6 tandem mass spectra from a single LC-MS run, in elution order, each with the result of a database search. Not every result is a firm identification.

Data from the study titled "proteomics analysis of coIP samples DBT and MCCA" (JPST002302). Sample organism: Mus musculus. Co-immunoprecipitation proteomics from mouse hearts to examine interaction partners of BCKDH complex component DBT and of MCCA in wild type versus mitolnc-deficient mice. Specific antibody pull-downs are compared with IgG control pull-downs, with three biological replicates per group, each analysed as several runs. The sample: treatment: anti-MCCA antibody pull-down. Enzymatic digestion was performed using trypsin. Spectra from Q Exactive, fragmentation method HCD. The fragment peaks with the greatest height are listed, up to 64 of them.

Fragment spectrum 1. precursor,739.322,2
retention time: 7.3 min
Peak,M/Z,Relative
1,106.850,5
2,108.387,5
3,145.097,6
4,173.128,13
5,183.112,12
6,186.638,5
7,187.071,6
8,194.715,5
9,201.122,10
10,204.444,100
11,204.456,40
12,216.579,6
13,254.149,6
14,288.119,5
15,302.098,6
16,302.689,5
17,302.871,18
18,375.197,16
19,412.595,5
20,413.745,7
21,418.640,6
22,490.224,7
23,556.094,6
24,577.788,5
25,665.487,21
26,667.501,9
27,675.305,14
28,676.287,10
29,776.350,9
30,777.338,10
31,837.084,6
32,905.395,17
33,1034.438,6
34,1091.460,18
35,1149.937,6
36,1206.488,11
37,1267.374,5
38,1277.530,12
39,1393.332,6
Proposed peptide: VTADGEQ[+0.9840]TGQDAER
P(correct): 70%
Alternative assignments: VTADGEQTGQ[+0.9840]DAER, 25%
Taxon: Mus musculus
Matched peaks (best match):
a2	173.13
b2-H2O	183.11
b2	201.12
b3-H2O	254.15
internal TAD	288.12
internal DGE	302.10
y3	375.20
y4	490.22
y6	675.31
y7	776.35
y8	905.40
y9	1034.44
y10	1091.46
y11	1206.49
y12	1277.53

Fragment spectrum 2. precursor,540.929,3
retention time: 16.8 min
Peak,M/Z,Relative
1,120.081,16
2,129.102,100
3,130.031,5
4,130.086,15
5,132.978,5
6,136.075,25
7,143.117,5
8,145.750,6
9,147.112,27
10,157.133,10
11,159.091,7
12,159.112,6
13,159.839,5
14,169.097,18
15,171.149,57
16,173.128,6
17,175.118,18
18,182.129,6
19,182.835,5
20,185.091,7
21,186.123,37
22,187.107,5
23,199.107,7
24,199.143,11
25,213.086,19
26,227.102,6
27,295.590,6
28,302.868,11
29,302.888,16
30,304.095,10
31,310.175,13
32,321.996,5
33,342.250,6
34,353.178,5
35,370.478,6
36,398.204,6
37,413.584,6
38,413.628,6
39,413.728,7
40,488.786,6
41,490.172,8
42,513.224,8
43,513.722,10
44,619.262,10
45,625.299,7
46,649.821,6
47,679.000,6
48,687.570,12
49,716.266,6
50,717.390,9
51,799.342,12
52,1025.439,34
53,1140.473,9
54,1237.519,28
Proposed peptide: VVGKPDPEC[+71.0371]EWYK
P(correct): 90%
Alternative assignments: -
Formula: C74H109N17O22S
Taxon: Mus musculus
Matched peaks:
y1-H2O	129.10
y1-NH3	130.09
immonium Y	136.08
y1	147.11
immonium W	159.09
a2	171.15
b2	199.14
y2	310.18
internal GKPD	398.20
internal C[+71.0371]EW	490.17
y7++	513.22
y7++ isotope	513.72
y9++	619.26
y4	625.30
internal PEC[+71.0371]EW	716.27
y5	799.34
y7	1025.44
y8	1140.47
y9	1237.52

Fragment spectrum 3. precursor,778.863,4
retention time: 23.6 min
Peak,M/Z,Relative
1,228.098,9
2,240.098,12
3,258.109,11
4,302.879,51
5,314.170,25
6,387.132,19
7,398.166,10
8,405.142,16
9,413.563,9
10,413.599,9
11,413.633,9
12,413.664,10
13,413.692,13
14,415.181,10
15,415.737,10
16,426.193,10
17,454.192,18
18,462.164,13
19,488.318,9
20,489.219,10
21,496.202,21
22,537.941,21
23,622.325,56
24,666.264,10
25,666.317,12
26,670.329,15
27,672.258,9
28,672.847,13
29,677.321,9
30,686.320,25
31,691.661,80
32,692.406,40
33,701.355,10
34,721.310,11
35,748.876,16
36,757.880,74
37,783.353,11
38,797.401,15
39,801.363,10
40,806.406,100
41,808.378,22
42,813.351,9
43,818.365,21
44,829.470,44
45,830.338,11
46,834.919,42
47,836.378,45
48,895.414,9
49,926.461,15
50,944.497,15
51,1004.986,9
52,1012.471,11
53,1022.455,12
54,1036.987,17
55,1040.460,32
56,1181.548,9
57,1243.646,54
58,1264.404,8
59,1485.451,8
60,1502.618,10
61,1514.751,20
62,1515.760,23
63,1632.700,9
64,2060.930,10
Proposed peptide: GFP[+15.9949]GPP[+15.9949]GP[+15.9949]DGLP[+15.9949]GSM[+15.9949]GPP[+15.9949]GTP[+15.9949]SVDHGFLVTR
P(correct): 15%
Alternative assignments: GFP[+15.9949]GP[+15.9949]P[+15.9949]GPDGLP[+15.9949]GSM[+15.9949]GPP[+15.9949]GTP[+15.9949]SVDHGFLVTR, 15%
Matched peaks (best match):
internal P[+15.9949]GS-H2O	240.10
internal P[+15.9949]GS	258.11
internal P[+15.9949]GSM[+15.9949]	405.14
internal P[+15.9949]SVD	415.18
internal P[+15.9949]GSM[+15.9949]G	462.16
y4	488.32
internal PP[+15.9949]GP[+15.9949]D	496.20
y15+++	537.94
y11++	622.33
y12++	672.85
y20+++	691.66
y6	692.41
y13++	701.36
y14-H2O++	748.88
y14++	757.88
y15-H2O++	797.40
y15++	806.41
y7	829.47
y16++	834.92
y8	944.50
y20-CH4SO++	1004.99
a11	1012.47
b11-H2O	1022.46
y20++	1036.99
b11	1040.46
y11	1243.65
y14	1514.75
y14 isotope	1515.76

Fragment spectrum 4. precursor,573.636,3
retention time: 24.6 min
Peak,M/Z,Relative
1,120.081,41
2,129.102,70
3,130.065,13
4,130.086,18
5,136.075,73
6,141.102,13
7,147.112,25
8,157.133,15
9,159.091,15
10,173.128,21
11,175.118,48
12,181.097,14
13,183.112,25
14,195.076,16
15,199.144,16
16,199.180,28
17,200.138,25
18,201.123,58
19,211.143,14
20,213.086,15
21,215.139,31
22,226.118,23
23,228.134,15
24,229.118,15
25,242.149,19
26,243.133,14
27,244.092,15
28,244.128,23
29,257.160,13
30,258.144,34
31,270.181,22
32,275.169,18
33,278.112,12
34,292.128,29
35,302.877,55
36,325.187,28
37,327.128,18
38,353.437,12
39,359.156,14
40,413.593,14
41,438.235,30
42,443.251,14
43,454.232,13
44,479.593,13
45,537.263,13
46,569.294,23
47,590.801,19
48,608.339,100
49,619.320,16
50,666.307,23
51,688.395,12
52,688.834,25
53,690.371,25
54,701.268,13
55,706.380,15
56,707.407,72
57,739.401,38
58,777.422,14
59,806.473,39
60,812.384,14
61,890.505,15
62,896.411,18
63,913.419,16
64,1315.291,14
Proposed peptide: N[+0.9840]KDPLNETVVGLYQK
P(correct): 95%
Alternative assignments: -
Formula: C76H123N19O26
Matched peaks:
y1-H2O	129.10
y1-NH3	130.09
immonium Y	136.08
y1	147.11
b2-H2O	226.12
b2	244.13
y2-H2O	257.16
y2-NH3	258.14
internal VGL	270.18
y2	275.17
internal PLN	325.19
b3	359.16
y3	438.24
internal PLNE	454.23
b5	569.29
y5	608.34
b6-NH3	666.31
y6-NH3	690.37
y6	707.41
y7	806.47
b7	812.38
y8-NH3	890.51
b8	913.42

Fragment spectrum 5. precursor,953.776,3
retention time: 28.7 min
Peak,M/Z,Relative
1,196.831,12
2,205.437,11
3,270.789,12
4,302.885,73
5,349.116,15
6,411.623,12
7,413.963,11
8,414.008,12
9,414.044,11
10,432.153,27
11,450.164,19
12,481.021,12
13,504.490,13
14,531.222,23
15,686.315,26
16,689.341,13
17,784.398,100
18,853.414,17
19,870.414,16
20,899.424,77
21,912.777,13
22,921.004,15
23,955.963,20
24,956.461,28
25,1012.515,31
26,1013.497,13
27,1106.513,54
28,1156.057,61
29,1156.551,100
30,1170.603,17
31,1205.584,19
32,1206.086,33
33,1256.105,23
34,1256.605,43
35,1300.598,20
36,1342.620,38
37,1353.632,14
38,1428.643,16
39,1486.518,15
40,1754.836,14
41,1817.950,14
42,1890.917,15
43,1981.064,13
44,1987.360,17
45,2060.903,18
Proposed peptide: NSM[+15.9949]TVVWDRPTVDGGSEIN[+0.9840]GYFLER
P(correct): 90%
Alternative assignments: -
Formula: C124H187N33O43S
Taxon: Mus musculus
Matched peaks:
b3	349.12
b4-H2O	432.15
b4	450.16
b5-H2O	531.22
y6	784.40
y7	899.42
y17++	955.96
y17++ isotope	956.46
y8	1012.52
y19++	1106.51
y20++	1156.06
y20++ isotope	1156.55
y21++	1205.58
y21++ isotope	1206.09
y22++	1256.11
y22++ isotope	1256.61
y12	1342.62
y16	1754.84

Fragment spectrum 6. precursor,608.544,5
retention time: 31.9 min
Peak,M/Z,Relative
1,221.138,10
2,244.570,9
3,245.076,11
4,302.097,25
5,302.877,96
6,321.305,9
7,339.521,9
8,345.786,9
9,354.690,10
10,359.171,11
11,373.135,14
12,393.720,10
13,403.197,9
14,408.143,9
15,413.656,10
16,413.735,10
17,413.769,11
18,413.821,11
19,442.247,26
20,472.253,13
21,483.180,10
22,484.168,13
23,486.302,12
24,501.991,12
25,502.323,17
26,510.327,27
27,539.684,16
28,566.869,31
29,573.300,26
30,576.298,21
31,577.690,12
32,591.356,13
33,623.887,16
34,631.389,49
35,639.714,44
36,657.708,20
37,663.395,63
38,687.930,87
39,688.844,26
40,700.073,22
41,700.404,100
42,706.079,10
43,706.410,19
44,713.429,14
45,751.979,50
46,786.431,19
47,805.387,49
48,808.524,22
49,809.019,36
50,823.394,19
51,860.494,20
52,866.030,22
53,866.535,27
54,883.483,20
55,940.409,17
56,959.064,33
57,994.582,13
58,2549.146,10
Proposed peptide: LPFNTYSVQAGEDLKIEIPVIGRPRPK with an M+1 precursor
P(correct): 98%
Alternative assignments: -
Formula: C139H225N37O39
Taxon: Mus musculus
Matched peaks:
internal ED	245.08
internal GED	302.10
internal PFN	359.17
internal AGED	373.14
b4	472.25
y9++	510.33
y10++	566.87
b5	573.30
y15+++	577.69
y11++	631.39
y17+++	639.71
y18+++	663.40
y12++	687.93
y19+++	706.08
y19+++ isotope	706.41
y13++	751.98
b7-H2O	805.39
y14++	808.52
y14++ isotope	809.02
b7	823.39
y15++	866.03
y15++ isotope	866.54
y17++	959.06
y18++	994.58